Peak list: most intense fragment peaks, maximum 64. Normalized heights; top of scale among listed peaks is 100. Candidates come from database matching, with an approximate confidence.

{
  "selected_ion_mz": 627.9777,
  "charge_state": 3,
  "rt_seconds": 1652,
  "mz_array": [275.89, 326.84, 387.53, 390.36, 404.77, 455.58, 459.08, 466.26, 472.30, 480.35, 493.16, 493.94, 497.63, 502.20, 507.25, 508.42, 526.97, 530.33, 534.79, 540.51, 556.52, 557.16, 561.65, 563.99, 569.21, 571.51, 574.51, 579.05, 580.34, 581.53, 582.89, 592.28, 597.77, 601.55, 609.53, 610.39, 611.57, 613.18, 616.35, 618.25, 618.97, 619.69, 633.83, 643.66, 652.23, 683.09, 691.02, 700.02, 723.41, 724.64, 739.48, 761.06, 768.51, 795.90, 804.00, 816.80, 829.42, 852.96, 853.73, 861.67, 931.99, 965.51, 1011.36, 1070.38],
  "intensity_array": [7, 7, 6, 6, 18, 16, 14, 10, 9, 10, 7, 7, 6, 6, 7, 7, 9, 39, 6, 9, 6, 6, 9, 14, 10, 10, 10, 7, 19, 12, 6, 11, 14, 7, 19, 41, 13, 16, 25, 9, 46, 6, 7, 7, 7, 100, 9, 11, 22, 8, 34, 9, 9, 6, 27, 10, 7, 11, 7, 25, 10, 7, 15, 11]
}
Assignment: C(+57.02)DEIKDRIESGIYAGR
P(correct): 99%
PTMs: carbamidomethylation on C1
Formula: C78H128N24O28S
Intensity explained: 39%
Cleavages seen: 10 of 15
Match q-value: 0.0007
Precursor neutral mass: 1880.911 Da
Fragment annotation: 275.89 is b2 | 466.26 is y4 | 561.65 is y10^2 | 571.51 is b9-H2O^2 | 580.34 is b9^2 | 618.25 is y6-H2O or a5 | 618.97 is y11^2 | 652.23 is b11^2 | 683.09 is y12^2 | 700.02 is b12-H2O^2 | 723.41 is y7 | 739.48 is y13^2 | 804.00 is y14^2 | 861.67 is y15^2 | 965.51 is y9

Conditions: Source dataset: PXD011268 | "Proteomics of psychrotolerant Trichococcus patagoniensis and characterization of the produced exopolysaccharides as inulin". The sample originates from Trichococcus patagoniensis. Recorded for this sample: strain: DSM 18806T; material: cells; treatment: growth at 30 °C; extract: French press lysate, in-gel tryptic digest; fraction: gel slice b. Digested with trypsin. Recorded with CID fragmentation (instrument: LTQ Orbitrap). Fragment m/z values are accurate only to about 0.5.